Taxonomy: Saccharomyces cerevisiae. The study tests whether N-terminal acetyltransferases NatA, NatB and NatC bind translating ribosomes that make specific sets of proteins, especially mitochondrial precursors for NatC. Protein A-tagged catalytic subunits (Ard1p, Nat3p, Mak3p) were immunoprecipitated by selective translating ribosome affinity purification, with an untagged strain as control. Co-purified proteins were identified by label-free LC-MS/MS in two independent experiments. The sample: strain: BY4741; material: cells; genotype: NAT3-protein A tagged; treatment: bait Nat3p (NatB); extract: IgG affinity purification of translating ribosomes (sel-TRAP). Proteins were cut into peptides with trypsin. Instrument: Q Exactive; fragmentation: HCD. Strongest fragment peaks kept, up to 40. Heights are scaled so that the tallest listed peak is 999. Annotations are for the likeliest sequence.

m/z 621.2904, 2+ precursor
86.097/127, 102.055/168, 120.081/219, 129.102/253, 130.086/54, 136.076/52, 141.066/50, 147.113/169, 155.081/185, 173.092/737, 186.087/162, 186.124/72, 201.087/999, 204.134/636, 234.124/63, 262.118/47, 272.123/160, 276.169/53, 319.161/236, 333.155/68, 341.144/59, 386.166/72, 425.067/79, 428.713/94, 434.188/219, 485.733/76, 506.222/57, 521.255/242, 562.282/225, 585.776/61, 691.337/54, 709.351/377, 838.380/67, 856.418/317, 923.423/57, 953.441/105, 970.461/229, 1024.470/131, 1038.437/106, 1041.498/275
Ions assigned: 147.113 -> y1 +K, 204.134 -> y2 +G, 319.161 -> y3 +D, 434.188 -> y4 +D, 562.282 -> y5 +K, 709.351 -> y6 +F, 856.418 -> y7 +F, 428.713 -> y7^2, 970.461 -> y8 +N, 485.733 -> y8^2, 1041.498 -> y9 +A, 521.255 -> y9^2, 585.776 -> y10^2 +E, 201.087 -> b2 +AE, 272.123 -> b3 +A, 386.166 -> b4 +N, 923.423 -> b8, 129.102 -> y1-H2O, 130.086 -> y1-NH3, 186.124 -> y2-H2O, 691.337 -> y6-H2O, 953.441 -> y8-NH3, 1024.470 -> y9-NH3, 173.092 -> a2, 186.087 -> internal AN, 234.124 -> internal NF-CO, 262.118 -> internal NF, 276.169 -> internal FK, 333.155 -> internal ANF, 506.222 -> internal FKDD, 102.055 -> imm E, 120.081 -> imm F
Ranking:
#1 AEANFFKDDGK	highly likely
Mods: none
Elemental formula: C55H80N14O19
Calculated monoisotopic mass: 1240.5724 Da
Share of listed intensity explained: 90%
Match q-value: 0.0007
Protein match: Nascent polypeptide-associated complex subunit beta-1 (EGD1, Q02642)
Position in protein: 60-70